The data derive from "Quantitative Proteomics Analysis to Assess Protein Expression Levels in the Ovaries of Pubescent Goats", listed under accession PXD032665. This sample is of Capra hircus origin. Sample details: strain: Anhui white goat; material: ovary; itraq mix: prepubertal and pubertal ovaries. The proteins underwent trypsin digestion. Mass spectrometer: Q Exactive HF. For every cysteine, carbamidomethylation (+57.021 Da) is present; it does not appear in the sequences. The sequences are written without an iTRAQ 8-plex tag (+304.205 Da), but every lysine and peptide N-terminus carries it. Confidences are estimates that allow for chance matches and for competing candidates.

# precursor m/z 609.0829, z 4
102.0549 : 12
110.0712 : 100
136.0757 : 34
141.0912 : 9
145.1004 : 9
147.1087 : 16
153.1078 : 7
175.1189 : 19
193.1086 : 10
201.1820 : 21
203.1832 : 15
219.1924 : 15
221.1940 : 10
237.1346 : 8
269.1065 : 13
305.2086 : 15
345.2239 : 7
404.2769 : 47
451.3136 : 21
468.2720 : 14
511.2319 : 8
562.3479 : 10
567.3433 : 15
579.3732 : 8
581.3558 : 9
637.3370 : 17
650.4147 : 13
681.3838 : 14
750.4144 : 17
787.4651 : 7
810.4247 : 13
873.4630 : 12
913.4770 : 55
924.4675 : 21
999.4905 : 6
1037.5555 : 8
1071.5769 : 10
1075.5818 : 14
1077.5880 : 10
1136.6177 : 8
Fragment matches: immonium E at 102.05; immonium H at 110.07; immonium Y at 136.08; int(VH) at 237.13; int(HM) at 269.11; tag ion at 305.21; b1+ at 404.28; y1+ at 451.31; int(HMIE) at 511.23; y2-NH3+ at 562.35; b2+ at 567.34; y2+ at 579.37; b8++ at 637.34; y3+ at 650.41; b3+ at 681.38; b10-H2O++ at 750.41; y4+ at 787.47; b4+ at 810.42; b5+ at 924.47; b6+ at 1037.56; b7+ at 1136.62
Call: VYNENLVHMIEHAQK, probability 0.99
Elemental formula: C94[13C]14H173N29[15N]2O30S; Monoisotopic mass: 2432.3096 Da; Precursor error: -2.9 ppm; Share of listed intensity explained: 60%; Bonds covered: 12 of 14; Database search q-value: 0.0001; Residues the ladder does not order: M9-E11